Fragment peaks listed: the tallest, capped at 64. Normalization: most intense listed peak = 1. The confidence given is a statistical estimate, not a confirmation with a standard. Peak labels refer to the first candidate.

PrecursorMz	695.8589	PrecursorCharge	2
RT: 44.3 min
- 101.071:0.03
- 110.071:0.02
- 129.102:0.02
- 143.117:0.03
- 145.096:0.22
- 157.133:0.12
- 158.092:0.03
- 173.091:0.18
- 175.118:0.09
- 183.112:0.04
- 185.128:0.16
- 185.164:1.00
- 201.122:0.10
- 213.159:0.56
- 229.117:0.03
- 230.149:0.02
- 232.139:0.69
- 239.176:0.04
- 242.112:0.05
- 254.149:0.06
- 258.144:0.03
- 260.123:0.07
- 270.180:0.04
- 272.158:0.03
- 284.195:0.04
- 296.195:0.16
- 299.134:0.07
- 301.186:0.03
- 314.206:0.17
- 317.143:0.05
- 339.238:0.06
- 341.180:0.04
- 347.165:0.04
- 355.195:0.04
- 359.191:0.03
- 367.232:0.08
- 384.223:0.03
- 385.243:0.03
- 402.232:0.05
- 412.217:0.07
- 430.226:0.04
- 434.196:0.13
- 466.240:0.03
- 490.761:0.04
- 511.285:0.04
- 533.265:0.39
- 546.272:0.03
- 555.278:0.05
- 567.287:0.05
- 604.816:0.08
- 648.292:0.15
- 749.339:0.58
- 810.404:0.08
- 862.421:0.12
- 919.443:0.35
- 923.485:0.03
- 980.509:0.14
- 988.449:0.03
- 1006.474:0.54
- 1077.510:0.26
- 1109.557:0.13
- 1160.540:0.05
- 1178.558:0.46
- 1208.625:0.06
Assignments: [(175.118, "y1+"), (232.139, "y2+"), (347.165, "y3+"), (434.196, "y4+"), (533.265, "y5+"), (648.292, "y6+"), (749.339, "y7+"), (862.421, "y8+"), (919.443, "y9+"), (1006.474, "y10+"), (1077.510, "y11+"), (1178.558, "y12+"), (213.159, "b2+"), (314.206, "b3+"), (385.243, "b4+"), (158.092, "y1-NH3+"), (1160.540, "y12-H2O+"), (296.195, "b3-H2O+"), (367.232, "b4-H2O+"), (511.285, "b6-H2O+"), (185.164, "a2+"), (145.096, "internal-TA-CO"), (173.091, "internal-TA"), (183.112, "internal-VT-H2O"), (201.122, "internal-VT"), (242.112, "internal-TAS-H2O"), (254.149, "internal-VTA-H2O"), (258.144, "internal-SGI"), (260.123, "internal-TAS"), (272.158, "internal-VTA"), (317.143, "internal-TASG"), (359.191, "internal-VTAS")]
Leading candidate: LVTASGITDVSDGR (near certain, 99%)
Modified residues: none
Chemical formula: C57H99N17O23
Monoisotopic mass: 1389.7100 Da
Error: -4.8 ppm
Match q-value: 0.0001
Organism: Nitrospira moscoviensis

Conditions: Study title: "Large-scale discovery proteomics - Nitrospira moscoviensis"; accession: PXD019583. In terms of species, the sample is from Nitrospira moscoviensis. The proteins were cleaved with trypsin. Data were collected on Q Exactive.